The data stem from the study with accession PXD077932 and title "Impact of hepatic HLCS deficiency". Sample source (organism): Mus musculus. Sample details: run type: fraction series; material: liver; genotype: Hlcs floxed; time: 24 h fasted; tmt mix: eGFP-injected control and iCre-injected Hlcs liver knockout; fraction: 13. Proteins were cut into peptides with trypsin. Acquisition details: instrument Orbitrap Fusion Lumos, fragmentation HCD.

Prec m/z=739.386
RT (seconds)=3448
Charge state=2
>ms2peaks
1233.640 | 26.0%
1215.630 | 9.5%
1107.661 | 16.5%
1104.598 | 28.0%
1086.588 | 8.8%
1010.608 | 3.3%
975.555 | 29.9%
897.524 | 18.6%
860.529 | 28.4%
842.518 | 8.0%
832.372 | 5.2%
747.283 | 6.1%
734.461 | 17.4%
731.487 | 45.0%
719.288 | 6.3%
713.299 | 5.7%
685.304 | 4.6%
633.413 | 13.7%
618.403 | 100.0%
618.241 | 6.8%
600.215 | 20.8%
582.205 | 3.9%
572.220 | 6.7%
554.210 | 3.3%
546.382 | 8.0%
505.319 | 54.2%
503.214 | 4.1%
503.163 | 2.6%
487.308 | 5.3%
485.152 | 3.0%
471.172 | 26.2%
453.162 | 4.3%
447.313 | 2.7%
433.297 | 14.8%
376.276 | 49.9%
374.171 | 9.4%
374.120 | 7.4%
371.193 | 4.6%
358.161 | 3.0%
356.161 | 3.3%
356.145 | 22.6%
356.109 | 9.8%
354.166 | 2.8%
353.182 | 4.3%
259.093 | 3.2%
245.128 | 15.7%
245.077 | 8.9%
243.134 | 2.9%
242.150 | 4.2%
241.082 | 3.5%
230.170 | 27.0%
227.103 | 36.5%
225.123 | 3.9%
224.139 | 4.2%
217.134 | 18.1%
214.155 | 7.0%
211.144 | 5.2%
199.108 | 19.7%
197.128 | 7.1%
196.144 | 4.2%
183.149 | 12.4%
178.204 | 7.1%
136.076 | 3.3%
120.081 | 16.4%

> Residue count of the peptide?
Peptide length = 10 residues.

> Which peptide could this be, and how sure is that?
FPEEDEILEK(tmt)
Confidence: confident, 99%

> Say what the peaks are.
376.276 (y1 +K(tmt)) | 505.319 (y2 +E) | 618.403 (y3 +L) | 731.487 (y4 +I) | 860.529 (y5 +E) | 975.555 (y6 +D) | 1104.598 (y7 +E) | 1233.640 (y8 +E) | 245.128 (b2 +FP) | 374.171 (b3 +E) | 503.214 (b4 +E) | 618.241 (b5 +D) | 747.283 (b6 +E) | 487.308 (y2-H2O) | 842.518 (y5-H2O) | 1086.588 (y7-H2O) | 1215.630 (y8-H2O) | 356.161 (b3-H2O) | 217.134 (a2) | 719.288 (a6) | 199.108 (int(PE-CO)) | 225.123 (int(EI-H2O)) | 227.103 (int(PE)) | 241.082 (int(EE-H2O)) | 243.134 (int(EI)) | 245.077 (int(ED)) | 259.093 (int(EE)) | 356.109 (int(EED-H2O)) | 356.145 (int(PEE)) | 358.161 (int(DEI)) | 374.120 (int(EED)) | 471.172 (int(PEED)) | 503.163 (int(EEDE)) | 600.215 (int(PEEDE)) | 713.299 (int(PEEDEI)) | 120.081 (F immonium) | 230.170 (intact tag)

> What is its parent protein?
Eukaryotic translation initiation factor 2 subunit 2 (Eif2s2, Q99L45), residues 133 to 142.

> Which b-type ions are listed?
b2, b3, b4, b5 and b6.